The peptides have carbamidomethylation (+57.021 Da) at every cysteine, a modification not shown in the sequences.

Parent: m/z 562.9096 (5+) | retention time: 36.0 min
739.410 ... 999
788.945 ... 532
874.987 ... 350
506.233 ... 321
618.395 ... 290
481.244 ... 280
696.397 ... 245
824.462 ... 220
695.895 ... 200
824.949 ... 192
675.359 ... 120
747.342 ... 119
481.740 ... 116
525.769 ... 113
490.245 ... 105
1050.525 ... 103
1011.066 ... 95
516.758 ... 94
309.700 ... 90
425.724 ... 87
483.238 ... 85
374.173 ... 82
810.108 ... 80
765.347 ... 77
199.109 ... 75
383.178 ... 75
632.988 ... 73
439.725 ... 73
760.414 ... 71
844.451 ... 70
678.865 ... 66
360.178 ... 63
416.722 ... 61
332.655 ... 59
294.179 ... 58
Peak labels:
ion	m/z
int PT	199.109
y5++	309.700
y5	618.395
y12++	695.895
y12++ isotope	696.397
y13++	739.410
y14++	788.945
y23+++	810.108
y15++	824.462
y16++	874.987
Peptide: AIPTGVDHGTITAVSGGRPYEITTLRK - probable, 90%
Formula: C123H204N36O39
Monoisotopic mass: 2809.5086 Da
Share of listed intensity explained: 54%
Bonds covered: 7 of 26
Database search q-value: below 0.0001
From protein: Poly(A) polymerase/tRNA-nucleotidyltransferase (CCNA_00413, A0A0H3C6S6)
Neutral mass: 2809.512 Da

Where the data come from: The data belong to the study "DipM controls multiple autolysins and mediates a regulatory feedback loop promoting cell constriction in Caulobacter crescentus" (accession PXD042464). Source species: Caulobacter vibrioides. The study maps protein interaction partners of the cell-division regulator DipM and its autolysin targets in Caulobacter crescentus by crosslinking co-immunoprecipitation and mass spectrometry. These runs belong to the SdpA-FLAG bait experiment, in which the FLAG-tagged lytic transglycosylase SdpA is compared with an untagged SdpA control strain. The sample: strain: NA1000 derivative; material: cells; extract: anti-FLAG co-immunoprecipitation after formaldehyde crosslinking. Protein digestion was performed with trypsin. Fragmentation by HCD; spectra measured on Q Exactive Plus.